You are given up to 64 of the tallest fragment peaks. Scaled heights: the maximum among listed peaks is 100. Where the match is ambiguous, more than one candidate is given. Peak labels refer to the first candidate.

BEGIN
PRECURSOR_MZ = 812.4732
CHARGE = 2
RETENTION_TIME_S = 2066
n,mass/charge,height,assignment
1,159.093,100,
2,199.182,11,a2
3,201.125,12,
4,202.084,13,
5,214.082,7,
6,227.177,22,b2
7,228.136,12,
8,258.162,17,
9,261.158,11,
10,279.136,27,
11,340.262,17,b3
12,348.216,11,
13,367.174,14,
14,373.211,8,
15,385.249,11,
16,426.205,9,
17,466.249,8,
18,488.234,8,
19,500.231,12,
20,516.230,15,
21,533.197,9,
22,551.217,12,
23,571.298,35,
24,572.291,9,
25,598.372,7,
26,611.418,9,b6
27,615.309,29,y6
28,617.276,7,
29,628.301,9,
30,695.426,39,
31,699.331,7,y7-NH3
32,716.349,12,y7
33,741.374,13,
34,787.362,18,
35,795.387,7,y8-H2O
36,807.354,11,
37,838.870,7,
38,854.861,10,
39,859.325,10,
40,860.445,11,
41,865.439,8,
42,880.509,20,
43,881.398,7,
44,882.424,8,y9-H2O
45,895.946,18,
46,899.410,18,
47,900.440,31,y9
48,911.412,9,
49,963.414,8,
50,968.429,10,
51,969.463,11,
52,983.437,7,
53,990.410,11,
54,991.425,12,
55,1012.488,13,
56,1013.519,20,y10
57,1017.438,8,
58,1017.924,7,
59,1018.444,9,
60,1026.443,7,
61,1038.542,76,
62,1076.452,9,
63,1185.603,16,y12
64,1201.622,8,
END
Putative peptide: LILVTAISPTPAGE[Carbamidomethyl]GK - 0.20; alternatively LILVTAISPTPAGEGK[Carbamidomethyl] - 0.10
Measured neutral mass: 1622.932 Da

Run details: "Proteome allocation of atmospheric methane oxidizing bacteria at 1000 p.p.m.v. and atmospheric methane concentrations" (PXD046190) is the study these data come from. Species listed for the study: Methylocystis rosea SV97 and Methylocapsa palsarum. Conditions of this sample: strain: MG08; material: cells from filter culture. Protease: trypsin. Note that the data were acquired on Orbitrap Exploris 480 with HCD fragmentation.